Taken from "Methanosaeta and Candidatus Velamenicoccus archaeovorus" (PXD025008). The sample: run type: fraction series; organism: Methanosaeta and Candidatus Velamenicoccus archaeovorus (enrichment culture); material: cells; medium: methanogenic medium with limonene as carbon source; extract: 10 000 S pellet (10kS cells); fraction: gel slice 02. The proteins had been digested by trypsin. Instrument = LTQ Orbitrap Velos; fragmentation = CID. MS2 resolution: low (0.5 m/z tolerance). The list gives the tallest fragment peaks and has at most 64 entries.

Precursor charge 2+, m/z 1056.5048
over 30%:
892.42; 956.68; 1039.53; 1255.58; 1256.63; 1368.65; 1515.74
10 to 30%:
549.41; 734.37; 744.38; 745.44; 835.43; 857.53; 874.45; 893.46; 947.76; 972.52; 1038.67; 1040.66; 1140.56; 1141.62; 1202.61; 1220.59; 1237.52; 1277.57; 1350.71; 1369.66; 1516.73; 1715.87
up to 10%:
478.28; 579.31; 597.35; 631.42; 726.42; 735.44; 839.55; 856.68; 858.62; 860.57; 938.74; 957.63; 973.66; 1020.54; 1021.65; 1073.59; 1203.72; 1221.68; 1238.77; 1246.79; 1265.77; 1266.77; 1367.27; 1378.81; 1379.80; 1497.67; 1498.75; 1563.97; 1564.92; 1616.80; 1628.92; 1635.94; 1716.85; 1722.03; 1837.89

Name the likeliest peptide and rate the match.
#1 AEPVSLFIDTFGTGQASDEK: very high

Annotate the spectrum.
y18++ = 956.68, y9 = 892.42, y12 = 1255.58, y10 = 1039.53, y13 = 1368.65, y14 = 1515.74, y12 isotope = 1256.63, y14 isotope = 1516.73, y13 isotope = 1369.66, y11 = 1140.56, b11 = 1220.59, y8 = 835.43, y7 = 734.37, b7 = 744.38, y9 isotope = 893.46, b8 = 857.53, b11-H2O = 1202.61, y16 = 1715.87, y12-H2O = 1237.52, y11 isotope = 1141.62, y10 isotope = 1040.66, b9 = 972.52, y5 = 549.41, y9-H2O = 874.45, a13 or y13-H2O = 1350.71, b12 = 1277.57, b6 = 597.35, b11 isotope = 1221.68, b8-H2O = 839.55, y4 = 478.28, y14-H2O = 1497.67, y16 isotope = 1716.85, b7-H2O = 726.42, b6-H2O = 579.31, b15 isotope = 1564.92, y15 = 1628.92, b13 = 1378.81, b11-H2O isotope = 1203.72, b15 = 1563.97, y7 isotope = 735.44, b13 isotope = 1379.80, b9 isotope = 973.66, b17 = 1722.03, b16-H2O = 1616.80, b10 = 1073.59

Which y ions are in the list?
y4, y5, y7, y8, y9, y10, y11, y12, y13, y14, y15, y16 and y18.

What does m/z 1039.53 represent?
Ion: y10. m/z: 1039.53. Corresponds to the last 10 residues (FGTGQASDEK), charge 1+.